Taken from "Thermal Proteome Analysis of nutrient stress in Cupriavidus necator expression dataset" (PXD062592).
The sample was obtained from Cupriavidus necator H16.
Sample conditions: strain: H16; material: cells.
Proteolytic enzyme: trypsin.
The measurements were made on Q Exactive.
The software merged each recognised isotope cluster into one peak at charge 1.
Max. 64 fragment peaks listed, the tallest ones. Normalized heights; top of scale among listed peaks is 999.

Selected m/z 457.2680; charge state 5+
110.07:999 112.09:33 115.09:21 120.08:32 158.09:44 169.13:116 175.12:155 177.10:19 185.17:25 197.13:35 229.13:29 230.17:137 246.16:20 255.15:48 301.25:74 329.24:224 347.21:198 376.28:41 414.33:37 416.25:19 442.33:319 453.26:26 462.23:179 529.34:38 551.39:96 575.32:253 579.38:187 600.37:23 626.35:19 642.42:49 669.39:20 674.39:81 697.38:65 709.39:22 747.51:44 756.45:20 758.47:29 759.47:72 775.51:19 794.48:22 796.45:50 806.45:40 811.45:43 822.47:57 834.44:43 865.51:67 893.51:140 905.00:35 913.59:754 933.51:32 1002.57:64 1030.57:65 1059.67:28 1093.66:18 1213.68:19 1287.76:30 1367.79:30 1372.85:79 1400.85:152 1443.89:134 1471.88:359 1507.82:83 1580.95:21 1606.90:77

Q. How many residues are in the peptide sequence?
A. Peptide length = 19 residues.

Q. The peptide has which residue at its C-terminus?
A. That is arginine (R).

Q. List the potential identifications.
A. (tmt)-VLHPVAGRPMLAHVLDTAR
Chance of being right: 0.99
Competing matches: n/a

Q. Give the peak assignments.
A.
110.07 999 H immonium
112.09 33 R-17 immonium
115.09 21 none
120.08 32 none
158.09 44 y1-17
169.13 116 int PV-28
175.12 155 y1
177.10 19 none
185.17 25 none
197.13 35 int PV
229.13 29 y2-17
230.17 137 cleaved tag
246.16 20 y2
255.15 48 none
301.25 74 a1
329.24 224 b1
347.21 198 y3
376.28 41 none
414.33 37 a2
416.25 19 none
442.33 319 b2
453.26 26 none
462.23 179 y4
529.34 38 none
551.39 96 a3
575.32 253 y5
579.38 187 b3
600.37 23 none
626.35 19 none
642.42 49 none
669.39 20 none
674.39 81 y6
697.38 65 none
709.39 22 none
747.51 44 a5
756.45 20 none
758.47 29 none
759.47 72 none
775.51 19 b5
794.48 22 none
796.45 50 none
806.45 40 none
811.45 43 y7
822.47 57 none
834.44 43 none
865.51 67 none
893.51 140 none
905.00 35 none
913.59 754 none
933.51 32 none
1002.57 64 none
1030.57 65 none
1059.67 28 b8
1093.66 18 none
1213.68 19 none
1287.76 30 b10
1367.79 30 none
1372.85 79 a11
1400.85 152 b11
1443.89 134 a12
1471.88 359 b12
1507.82 83 y14
1580.95 21 none
1606.90 77 y15

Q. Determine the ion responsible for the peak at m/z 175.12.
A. m/z 175.12 is y1: the last residue (R), charge 1+.

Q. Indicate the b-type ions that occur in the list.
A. b1, b2, b3, b5, b8, b10, b11 and b12.

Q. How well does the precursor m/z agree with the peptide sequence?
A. Calculated m/z: 457.2682; error: -0.3 ppm.

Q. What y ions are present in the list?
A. y1, y2, y3, y4, y5, y6, y7, y14 and y15.